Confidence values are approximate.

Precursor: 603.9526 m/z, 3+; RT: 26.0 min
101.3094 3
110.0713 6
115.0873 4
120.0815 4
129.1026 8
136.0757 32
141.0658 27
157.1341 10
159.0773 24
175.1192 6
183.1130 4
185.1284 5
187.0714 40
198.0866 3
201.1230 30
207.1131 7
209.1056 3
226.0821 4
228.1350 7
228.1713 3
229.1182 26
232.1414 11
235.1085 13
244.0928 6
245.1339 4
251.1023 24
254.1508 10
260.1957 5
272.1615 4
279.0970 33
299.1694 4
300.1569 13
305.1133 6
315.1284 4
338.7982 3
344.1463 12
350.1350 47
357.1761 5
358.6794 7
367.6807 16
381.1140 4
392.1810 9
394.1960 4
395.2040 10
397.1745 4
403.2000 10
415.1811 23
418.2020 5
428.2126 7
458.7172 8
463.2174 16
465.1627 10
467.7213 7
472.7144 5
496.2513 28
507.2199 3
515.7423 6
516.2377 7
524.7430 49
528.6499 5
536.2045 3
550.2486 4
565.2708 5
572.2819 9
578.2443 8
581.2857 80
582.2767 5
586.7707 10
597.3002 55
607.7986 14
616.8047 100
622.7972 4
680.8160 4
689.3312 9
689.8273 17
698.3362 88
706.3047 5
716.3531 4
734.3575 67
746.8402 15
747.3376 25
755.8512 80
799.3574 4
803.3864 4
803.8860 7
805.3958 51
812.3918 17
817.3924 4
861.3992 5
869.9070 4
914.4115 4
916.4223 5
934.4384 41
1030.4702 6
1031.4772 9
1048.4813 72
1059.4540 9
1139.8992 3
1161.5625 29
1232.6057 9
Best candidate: ADIDYALNEAHTTYGR
P(correct): 0.99
Chemical formula: C78H116N22O28; Precursor mass error: +1.7 ppm; Matched intensity: 88%; Bonds covered: 15 of 15; Protein match: Small ribosomal subunit protein uS3 (rpsC, F0REZ8); Order taken from the database: none
Explained peaks: 110.07: imm H | 136.08: imm Y | 157.13: int AL-CO | 159.08: a2 | 175.12: y1 | 185.13: int AL | 187.07: b2 | 201.12: int DI-CO | 207.11: int YA-CO | 209.11: int AH | 226.08: int NE-H2O | 228.14: int LN | 229.12: int DI | 232.14: y2 | 235.11: int YA | 244.09: int NE | 251.10: int DY-CO | 272.16: a3 | 279.10: int DY | 299.17: int ALN | 300.16: b3 | 315.13: int NEA | 344.15: int DID | 350.14: int DYA | 357.18: int LNE | 358.68: y6-H2O++ | 367.68: y6++ | 392.18: int IDY | 394.20: y7-H2O++ | 395.20: y3 | 397.17: b4-H2O | 403.20: y7++ | 415.18: b4 | 428.21: int ALNE | 458.72: y8-H2O++ | 463.22: int IDYA | 467.72: y8++ | 496.25: y4 | 515.74: y9-H2O++ | 524.74: y9++ | 550.25: a5 | 572.28: y10-H2O++ | 578.24: b5 | 581.29: y10++ | 597.30: y5 | 607.80: y11-H2O++ | 616.80: y11++ | 689.33: y12-H2O++ | 689.83: y12-NH3++ | 698.34: y12++ | 716.35: y6-H2O | 734.36: y6 | 746.84: y13-H2O++ | 747.34: y13-NH3++ | 755.85: y13++ | 803.39: y14-H2O++ | 803.89: y14-NH3++ | 805.40: y7 | 812.39: y14++ | 861.40: y15-NH3++ | 869.91: y15++ | 916.42: y8-H2O | 934.44: y8 | 1030.47: y9-H2O | 1048.48: y9 | 1059.45: b10-NH3 | 1161.56: y10 | 1232.61: y11

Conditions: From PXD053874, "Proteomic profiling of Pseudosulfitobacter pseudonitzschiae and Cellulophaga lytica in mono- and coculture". The study's record names Cellulophaga lytica and Pseudosulfitobacter pseudonitzschiae. Proteolysis was carried out with trypsin. Fragmentation was carried out by HCD, with Orbitrap Exploris 480 as the instrument.